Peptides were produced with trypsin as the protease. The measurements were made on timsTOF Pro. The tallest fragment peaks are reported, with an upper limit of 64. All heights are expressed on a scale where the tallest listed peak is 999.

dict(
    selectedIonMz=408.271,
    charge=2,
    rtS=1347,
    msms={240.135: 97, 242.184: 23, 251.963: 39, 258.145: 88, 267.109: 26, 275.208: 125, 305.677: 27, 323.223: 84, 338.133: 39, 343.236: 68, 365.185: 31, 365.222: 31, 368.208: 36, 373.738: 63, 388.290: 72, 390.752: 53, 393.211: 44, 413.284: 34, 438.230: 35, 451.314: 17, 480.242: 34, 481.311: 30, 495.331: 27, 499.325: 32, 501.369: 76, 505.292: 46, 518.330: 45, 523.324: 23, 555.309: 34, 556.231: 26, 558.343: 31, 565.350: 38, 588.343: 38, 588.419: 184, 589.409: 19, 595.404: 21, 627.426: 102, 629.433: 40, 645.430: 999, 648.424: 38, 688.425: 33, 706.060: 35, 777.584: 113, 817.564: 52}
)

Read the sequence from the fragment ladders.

The precursor, m/z 408.271 with charge state 2+, has neutral mass 814.527 Da.

The y series is read from the C-terminus and starts from water plus a proton (19.018):
y2 275.208: +256.190 = a gap consistent with K + K
y3 388.290: +113.082 = L/I
y4 501.369: +113.079 = L/I
y5 588.419: +87.050 = S
y6 645.430: +57.011 = G
From the last y ion up to MH+: 170.10 = a mass that would fit A + V, or G + L/I

From these steps alone: {170.10}GSLL{256.190}. Any L could be I.

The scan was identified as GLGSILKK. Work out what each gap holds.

GL weighs 170.106, for the gap of 170.10.
KK weighs 256.190, for the gap of 256.190.
The peptide's calculated mass is 814.528 Da.

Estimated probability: 99%
Peak identities: 645.430 = y6 | 588.419 = y5 | 275.208 = y2 | 627.426 = y6-18 | 240.135 = internal-LGS-18 | 258.145 = internal-LGS | 323.223 = y6(2+) | 501.369 = y4 | 388.290 = y3 | 523.324 = b6-18